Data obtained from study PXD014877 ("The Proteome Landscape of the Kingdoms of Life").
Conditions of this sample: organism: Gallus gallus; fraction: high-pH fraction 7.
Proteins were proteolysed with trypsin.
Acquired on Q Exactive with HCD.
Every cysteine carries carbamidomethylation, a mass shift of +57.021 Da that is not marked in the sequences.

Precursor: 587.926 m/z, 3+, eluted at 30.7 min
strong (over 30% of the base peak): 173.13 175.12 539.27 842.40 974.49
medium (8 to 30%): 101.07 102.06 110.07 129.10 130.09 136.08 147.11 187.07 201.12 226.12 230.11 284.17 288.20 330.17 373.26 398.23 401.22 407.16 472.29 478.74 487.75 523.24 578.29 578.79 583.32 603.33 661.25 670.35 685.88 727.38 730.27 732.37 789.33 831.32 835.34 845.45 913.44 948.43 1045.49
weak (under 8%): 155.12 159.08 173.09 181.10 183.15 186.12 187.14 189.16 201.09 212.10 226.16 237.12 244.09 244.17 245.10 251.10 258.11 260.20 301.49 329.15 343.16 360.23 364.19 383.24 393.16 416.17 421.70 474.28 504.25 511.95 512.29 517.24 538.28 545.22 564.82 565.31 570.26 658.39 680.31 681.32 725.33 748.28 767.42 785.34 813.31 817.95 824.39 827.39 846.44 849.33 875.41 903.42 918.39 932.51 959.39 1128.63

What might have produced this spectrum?
* M(+15.99)PTEGESTADGSAEVHK 99%

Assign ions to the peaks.
147.11 = y_1 | 284.17 = y_2 | 383.24 = y_3 | 512.29 = y_4 | 583.32 = y_5 | 670.35 = y_6 | 727.38 = y_7 | 364.19 = y_7^2 | 842.40 = y_8 | 421.70 = y_8^2 | 913.44 = y_9 | 245.10 = b_2 | 661.25 = b_6 | 748.28 = b_7 | 849.33 = b_8 | 129.10 = y_1-18 | 130.09 = y_1-17 | 565.31 = y_5-18 | 824.39 = y_8-18 | 181.10 = b_2-64 | 730.27 = b_7-18 | 831.32 = b_8-18 | 244.09 = int ADG | 102.06 = imm(E) | 110.07 = imm(H)
Probably mixed in: KPITDDDVDR [z=2] - 175.12 = y_1 | 226.16 = b_2 | 504.25 = y_4 | 835.34 = y_7 | 948.43 = y_8 | 1045.49 = y_9